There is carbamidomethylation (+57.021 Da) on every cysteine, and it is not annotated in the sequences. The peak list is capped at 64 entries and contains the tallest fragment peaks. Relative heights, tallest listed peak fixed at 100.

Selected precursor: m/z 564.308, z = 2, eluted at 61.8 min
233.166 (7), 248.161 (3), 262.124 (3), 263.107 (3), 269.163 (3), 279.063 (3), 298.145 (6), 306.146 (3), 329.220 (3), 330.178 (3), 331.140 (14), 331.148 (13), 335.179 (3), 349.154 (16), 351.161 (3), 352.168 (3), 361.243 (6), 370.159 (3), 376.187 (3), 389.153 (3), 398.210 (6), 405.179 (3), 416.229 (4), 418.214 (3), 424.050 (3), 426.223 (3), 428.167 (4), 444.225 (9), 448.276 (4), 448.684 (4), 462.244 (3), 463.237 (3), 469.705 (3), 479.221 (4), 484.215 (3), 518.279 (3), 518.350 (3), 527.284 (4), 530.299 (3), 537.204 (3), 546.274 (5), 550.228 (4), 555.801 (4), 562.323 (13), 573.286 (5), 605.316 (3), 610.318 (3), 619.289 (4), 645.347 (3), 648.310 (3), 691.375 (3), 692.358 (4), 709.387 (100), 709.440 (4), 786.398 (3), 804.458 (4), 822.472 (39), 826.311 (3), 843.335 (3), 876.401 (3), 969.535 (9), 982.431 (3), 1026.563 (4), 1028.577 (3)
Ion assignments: 248.161 y2; 306.146 b3; 361.243 y3; 448.276 y4; 555.801 p-NH3++; 562.323 y5; 691.375 y6-H2O; 692.358 y6-NH3; 709.387 y6; 804.458 y7-H2O; 822.472 y7; 969.535 y8; 1026.563 y9
Candidate peptides: {"TGFIFNSITK": "99%"}
Modified residues: none
Molecular formula: C53H82N12O15
Matched intensity: 48%

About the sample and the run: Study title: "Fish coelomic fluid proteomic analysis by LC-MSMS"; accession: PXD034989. The peptides result from digestion with trypsin. Measured on timsTOF Pro.